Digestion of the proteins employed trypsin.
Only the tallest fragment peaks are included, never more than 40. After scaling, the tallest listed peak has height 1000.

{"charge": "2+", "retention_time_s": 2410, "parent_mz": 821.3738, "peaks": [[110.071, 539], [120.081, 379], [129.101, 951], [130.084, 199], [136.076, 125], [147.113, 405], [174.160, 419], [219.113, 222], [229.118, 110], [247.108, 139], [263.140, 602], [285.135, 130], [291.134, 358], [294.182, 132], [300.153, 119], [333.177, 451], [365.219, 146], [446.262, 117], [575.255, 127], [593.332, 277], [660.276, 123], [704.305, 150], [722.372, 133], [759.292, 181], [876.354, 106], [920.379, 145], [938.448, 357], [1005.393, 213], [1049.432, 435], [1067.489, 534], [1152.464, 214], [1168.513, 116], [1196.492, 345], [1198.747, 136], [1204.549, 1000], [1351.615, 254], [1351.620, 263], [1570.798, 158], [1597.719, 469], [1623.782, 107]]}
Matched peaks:
ion	m/z
y(1) +K	147.113
y(3) +AD	333.177
y(4) +I	446.262
y(5) +F	593.332
y(6) +E	722.372
y(8) +TD	938.448
y(9) +E	1067.489
y(10) +H	1204.549
y(11) +F	1351.615
b(2) +[+26.0157]-TY	291.134
b(5) +FHE	704.305
b(7) +TD	920.379
b(8) +E	1049.432
b(9) +F	1196.492
y(1)-H2O	129.101
y(1)-NH3	130.084
a(2)	263.140
internal-FH	285.135
H immonium	110.071
F immonium	120.081
Y immonium	136.076
Ranking: {"[+26.0157]-TYFHETDEFIADK": "75%"}
Neutral mass: 1640.733 Da